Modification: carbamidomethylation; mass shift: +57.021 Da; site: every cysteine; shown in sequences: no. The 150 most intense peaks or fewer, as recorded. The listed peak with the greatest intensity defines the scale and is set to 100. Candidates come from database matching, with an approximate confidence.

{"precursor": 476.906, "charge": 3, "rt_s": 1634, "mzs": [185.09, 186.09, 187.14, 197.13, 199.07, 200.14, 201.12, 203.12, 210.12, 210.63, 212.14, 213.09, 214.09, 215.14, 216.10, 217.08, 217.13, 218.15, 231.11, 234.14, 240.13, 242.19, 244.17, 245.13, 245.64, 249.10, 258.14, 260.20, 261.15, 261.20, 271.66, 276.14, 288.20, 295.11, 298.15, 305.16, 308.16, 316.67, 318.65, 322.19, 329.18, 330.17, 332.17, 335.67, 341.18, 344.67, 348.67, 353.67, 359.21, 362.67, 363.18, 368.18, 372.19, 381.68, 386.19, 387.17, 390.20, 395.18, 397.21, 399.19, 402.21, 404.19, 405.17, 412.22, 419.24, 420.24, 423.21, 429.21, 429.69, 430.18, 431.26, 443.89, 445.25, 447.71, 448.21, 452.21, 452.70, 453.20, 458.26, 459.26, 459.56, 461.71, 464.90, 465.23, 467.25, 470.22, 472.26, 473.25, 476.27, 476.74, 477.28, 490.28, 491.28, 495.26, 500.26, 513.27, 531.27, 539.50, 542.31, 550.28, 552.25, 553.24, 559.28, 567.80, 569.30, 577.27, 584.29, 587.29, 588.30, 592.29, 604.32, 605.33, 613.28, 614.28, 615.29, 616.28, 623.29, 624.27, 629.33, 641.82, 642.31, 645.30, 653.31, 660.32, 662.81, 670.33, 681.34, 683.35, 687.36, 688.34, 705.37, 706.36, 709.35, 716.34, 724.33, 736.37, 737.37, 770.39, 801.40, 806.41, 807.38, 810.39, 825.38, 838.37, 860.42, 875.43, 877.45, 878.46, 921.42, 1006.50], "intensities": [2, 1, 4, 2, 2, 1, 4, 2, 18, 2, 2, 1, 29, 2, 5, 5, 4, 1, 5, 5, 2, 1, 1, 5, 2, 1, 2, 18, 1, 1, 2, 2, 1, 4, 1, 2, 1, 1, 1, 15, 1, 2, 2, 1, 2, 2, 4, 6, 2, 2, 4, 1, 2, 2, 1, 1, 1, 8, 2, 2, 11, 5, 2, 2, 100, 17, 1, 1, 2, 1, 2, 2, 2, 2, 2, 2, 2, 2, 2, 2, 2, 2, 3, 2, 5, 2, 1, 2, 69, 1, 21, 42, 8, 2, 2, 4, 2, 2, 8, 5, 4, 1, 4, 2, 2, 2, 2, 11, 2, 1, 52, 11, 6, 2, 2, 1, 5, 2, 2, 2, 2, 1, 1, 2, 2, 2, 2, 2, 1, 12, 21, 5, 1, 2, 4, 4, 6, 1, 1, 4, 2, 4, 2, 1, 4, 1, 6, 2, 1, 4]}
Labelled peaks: y2+ +FR 322.19, y3+ +P 419.24, y3++ 210.12, y4+ +A 490.28, y4++ 245.64, y5+ +N 604.32, y6+ +T 705.37, y7+ +T 806.41, y8+ +A 877.45, y9+ +E 1006.50, y10++ +K 567.80, b2+ +FM[+15.9949] 295.11, b3+ +K 423.21, b4+ +E 552.25, b5+ +A 623.29, b6+ +T 724.33, b6++ 362.67, b7+ +T 825.38, b8++ +N 470.22, y2-NH3+ 305.16, y3-NH3+ 402.21, y4-H2O+ 472.26, y4-NH3+ 473.25, y5-NH3+ 587.29, y6-H2O+ 687.36, y6-NH3+ 688.34, y8-NH3+ 860.42, y10-NH3++ 559.28, b2-CH4SO+ 231.11, b3-CH4SO+ 359.21, b6-H2O++ 353.67, b7-H2O+ 807.38, b7-H2O++ 404.19, b8-H2O+ 921.42, b8-NH3++ 461.71, internal NA 186.09, internal TN 216.10, internal PF-CO 217.13, internal KE-H2O 240.13, internal PF 245.13, internal KE 258.14, internal M[+15.9949]K 276.14, internal KEA 329.18, y3++ isotope 210.63, y3+ isotope 420.24, y4+ isotope 491.28, y5-NH3+ isotope 588.30, y5+ isotope 605.33, y8+ isotope 878.46
Call: FM[+15.9949]KEATTNAPFR, confident, 99%
Modified residues: oxidation on M2
Molecular formula: C63H97N17O19S
Monoisotopic mass: 1427.6867 Da
Backbone bonds with an ion: 9 of 11
Taxon: Homo sapiens
Precursor neutral mass: 1427.696 Da

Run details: Organism(s): Homo sapiens. Conditions of this sample: material: exosomes (extracellular vesicles) from AML blasts; clinical group: acute myeloid leukemia; method: LC-MS/MS, Q Exactive. Cleaved with trypsin. Fragmentation was carried out by HCD.